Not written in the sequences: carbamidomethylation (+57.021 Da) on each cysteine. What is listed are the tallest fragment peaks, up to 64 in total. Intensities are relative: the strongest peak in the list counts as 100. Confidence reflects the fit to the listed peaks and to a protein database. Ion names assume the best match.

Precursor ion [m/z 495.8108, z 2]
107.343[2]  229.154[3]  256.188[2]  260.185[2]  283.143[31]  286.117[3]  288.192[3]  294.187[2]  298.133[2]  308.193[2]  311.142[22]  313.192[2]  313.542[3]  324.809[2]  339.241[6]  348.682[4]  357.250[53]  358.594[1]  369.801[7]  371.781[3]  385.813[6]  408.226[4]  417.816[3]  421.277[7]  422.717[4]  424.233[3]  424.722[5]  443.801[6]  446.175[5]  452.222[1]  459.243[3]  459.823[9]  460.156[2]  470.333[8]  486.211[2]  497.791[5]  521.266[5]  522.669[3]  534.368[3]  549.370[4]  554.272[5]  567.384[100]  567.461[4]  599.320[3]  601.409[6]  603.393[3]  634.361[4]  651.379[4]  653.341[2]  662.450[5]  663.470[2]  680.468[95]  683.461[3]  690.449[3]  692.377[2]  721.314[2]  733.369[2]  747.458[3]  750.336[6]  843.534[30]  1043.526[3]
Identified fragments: 357.250 = y3, 470.333 = y4, 567.384 = y5, 680.468 = y6, 843.534 = y7, 311.142 = b2, 521.266 = b4, 634.361 = b5, 339.241 = y3-18, 283.143 = a2
Putative peptide: FYLPIPLK [0.90]
PTMs: none
Monoisotopic mass: 989.5950 Da
Error: +12.2 ppm
Share of listed intensity explained: 67%
Peptide ends: one end was not made by the enzyme
Residues the ladder does not order: P6-K8

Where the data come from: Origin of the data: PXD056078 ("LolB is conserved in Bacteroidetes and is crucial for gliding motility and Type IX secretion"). Sample organism: Flavobacterium johnsoniae. The sample was digested using trypsin. These spectra were measured on timsTOF Pro.